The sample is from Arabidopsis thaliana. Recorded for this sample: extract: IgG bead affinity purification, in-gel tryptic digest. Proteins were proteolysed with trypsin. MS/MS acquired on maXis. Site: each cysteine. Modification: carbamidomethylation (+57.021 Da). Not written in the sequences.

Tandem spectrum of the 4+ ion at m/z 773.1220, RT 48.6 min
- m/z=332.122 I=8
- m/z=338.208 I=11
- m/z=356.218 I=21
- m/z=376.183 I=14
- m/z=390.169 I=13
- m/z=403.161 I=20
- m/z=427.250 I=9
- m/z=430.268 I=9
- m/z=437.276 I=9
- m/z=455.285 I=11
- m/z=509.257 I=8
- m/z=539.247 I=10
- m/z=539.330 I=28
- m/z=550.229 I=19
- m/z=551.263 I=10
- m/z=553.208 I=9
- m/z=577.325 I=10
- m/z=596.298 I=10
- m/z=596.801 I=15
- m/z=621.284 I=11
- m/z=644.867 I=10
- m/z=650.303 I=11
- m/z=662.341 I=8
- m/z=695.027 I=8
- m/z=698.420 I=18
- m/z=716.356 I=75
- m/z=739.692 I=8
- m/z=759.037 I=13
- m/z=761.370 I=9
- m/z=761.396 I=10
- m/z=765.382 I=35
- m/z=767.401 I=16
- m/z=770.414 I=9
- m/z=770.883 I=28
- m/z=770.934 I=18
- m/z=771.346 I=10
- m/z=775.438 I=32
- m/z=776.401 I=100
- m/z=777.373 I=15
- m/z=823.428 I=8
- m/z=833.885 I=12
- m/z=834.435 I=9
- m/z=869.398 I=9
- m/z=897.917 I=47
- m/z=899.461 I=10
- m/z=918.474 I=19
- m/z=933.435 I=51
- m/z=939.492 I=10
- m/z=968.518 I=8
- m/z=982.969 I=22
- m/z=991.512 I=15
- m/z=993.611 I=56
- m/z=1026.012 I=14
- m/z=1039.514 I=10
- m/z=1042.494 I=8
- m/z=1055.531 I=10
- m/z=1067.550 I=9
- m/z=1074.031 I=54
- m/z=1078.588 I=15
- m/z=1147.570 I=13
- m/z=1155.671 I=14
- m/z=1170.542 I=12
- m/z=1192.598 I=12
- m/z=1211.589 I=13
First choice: EYGAFVEFPGGQQGLLHM[+15.9949]SELSHEPVSK - tentative, 60%; or another sequence or form - tentative, 40%
Precursor neutral mass: 3088.459 Da
Peak identities:
- m/z=332.122 I=8 annotation=b3-H2O
- m/z=338.208 I=11 annotation=?
- m/z=356.218 I=21 annotation=?
- m/z=376.183 I=14 annotation=?
- m/z=390.169 I=13 annotation=?
- m/z=403.161 I=20 annotation=b4-H2O
- m/z=427.250 I=9 annotation=?
- m/z=430.268 I=9 annotation=y4
- m/z=437.276 I=9 annotation=?
- m/z=455.285 I=11 annotation=?
- m/z=509.257 I=8 annotation=?
- m/z=539.247 I=10 annotation=?
- m/z=539.330 I=28 annotation=?
- m/z=550.229 I=19 annotation=b5-H2O
- m/z=551.263 I=10 annotation=?
- m/z=553.208 I=9 annotation=?
- m/z=577.325 I=10 annotation=?
- m/z=596.298 I=10 annotation=?
- m/z=596.801 I=15 annotation=?
- m/z=621.284 I=11 annotation=?
- m/z=644.867 I=10 annotation=?
- m/z=650.303 I=11 annotation=?
- m/z=662.341 I=8 annotation=?
- m/z=695.027 I=8 annotation=?
- m/z=698.420 I=18 annotation=?
- m/z=716.356 I=75 annotation=y20+++
- m/z=739.692 I=8 annotation=?
- m/z=759.037 I=13 annotation=?
- m/z=761.370 I=9 annotation=?
- m/z=761.396 I=10 annotation=?
- m/z=765.382 I=35 annotation=y21+++
- m/z=767.401 I=16 annotation=?
- m/z=770.414 I=9 annotation=?
- m/z=770.883 I=28 annotation=?
- m/z=770.934 I=18 annotation=?
- m/z=771.346 I=10 annotation=?
- m/z=775.438 I=32 annotation=?
- m/z=776.401 I=100 annotation=?
- m/z=777.373 I=15 annotation=?
- m/z=823.428 I=8 annotation=?
- m/z=833.885 I=12 annotation=?
- m/z=834.435 I=9 annotation=?
- m/z=869.398 I=9 annotation=?
- m/z=897.917 I=47 annotation=?
- m/z=899.461 I=10 annotation=?
- m/z=918.474 I=19 annotation=?
- m/z=933.435 I=51 annotation=?
- m/z=939.492 I=10 annotation=?
- m/z=968.518 I=8 annotation=?
- m/z=982.969 I=22 annotation=?
- m/z=991.512 I=15 annotation=?
- m/z=993.611 I=56 annotation=?
- m/z=1026.012 I=14 annotation=?
- m/z=1039.514 I=10 annotation=?
- m/z=1042.494 I=8 annotation=?
- m/z=1055.531 I=10 annotation=?
- m/z=1067.550 I=9 annotation=?
- m/z=1074.031 I=54 annotation=y20++
- m/z=1078.588 I=15 annotation=?
- m/z=1147.570 I=13 annotation=y21++
- m/z=1155.671 I=14 annotation=?
- m/z=1170.542 I=12 annotation=?
- m/z=1192.598 I=12 annotation=?
- m/z=1211.589 I=13 annotation=?